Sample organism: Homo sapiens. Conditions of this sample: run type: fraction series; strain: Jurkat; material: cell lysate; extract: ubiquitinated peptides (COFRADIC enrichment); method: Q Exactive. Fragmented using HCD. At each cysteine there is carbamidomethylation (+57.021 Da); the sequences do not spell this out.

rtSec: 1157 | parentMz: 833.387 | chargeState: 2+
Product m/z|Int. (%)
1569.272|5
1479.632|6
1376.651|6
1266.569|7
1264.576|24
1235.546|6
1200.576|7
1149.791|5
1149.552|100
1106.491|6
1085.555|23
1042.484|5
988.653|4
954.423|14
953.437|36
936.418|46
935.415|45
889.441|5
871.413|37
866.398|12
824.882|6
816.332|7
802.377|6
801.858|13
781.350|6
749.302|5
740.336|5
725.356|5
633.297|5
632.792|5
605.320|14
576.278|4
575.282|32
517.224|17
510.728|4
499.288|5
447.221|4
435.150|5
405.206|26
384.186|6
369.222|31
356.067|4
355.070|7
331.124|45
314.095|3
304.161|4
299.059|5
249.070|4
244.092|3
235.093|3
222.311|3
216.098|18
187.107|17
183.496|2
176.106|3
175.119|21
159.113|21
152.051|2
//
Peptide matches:
1. SVSQDPVSNM[Oxidation]SITER, probability 0.99
Monoisotopic mass: 1664.7676 Da
Source protein: Lipopolysaccharide-responsive and beige-like anchor protein (LRBA, P50851)
Species: Homo sapiens
Fragment matches:
175.119 → y1
304.161 → y2
405.206 → y3
605.320 → y5
866.398 → y7
953.437 → y8
1149.552 → y10
575.282 → y10++
1264.576 → y11
632.792 → y11++
740.336 → y13++
187.107 → b2
517.224 → b5
935.415 → y8-H2O
936.418 → y8-NH3
1085.555 → y10-CH4SO
1200.576 → y11-CH4SO
781.350 → y14-NH3++
384.186 → b4-H2O
159.113 → a2
824.882 → precursor-NH3++
216.098 → SQ internal
244.092 → QD internal
331.124 → SQD internal
633.297 → y11++ isotope